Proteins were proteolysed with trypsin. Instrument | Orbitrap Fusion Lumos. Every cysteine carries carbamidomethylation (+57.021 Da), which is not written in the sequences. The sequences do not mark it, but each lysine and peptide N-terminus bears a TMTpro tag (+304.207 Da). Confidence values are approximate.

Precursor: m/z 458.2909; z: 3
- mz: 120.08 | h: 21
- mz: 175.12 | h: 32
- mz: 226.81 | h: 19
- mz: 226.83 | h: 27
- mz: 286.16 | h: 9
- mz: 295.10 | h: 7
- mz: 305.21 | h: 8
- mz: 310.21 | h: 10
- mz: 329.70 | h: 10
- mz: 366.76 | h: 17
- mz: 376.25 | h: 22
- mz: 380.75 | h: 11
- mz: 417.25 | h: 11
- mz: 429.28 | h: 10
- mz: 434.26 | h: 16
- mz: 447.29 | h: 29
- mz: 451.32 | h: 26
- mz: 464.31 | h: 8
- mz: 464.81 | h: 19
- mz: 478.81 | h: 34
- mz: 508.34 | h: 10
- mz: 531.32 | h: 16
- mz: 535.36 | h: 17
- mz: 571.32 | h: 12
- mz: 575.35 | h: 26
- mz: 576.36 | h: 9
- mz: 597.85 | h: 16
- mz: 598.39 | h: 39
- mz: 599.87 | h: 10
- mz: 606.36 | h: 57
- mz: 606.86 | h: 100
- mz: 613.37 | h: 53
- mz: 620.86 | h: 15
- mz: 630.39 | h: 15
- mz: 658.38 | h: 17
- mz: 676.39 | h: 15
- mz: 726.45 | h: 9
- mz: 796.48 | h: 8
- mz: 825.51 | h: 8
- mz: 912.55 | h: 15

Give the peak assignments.
175.12 -> y1, 305.21 -> tag ion, 310.21 -> int(VLP), 380.75 -> b4^2, 417.25 -> y3, 429.28 -> b5^2, 478.81 -> b6^2, 531.32 -> b2-17, 535.36 -> b7^2, 599.87 -> b8^2, 613.37 -> y5, 630.39 -> b3-17, 726.45 -> y6, 825.51 -> y7, 912.55 -> y8

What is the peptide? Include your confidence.
RSVLPVIER [99%]

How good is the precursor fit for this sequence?
The calculated value is m/z 458.2914, and the resulting error is -1.0 ppm.

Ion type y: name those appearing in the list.
y1, y3, y5, y6, y7 and y8.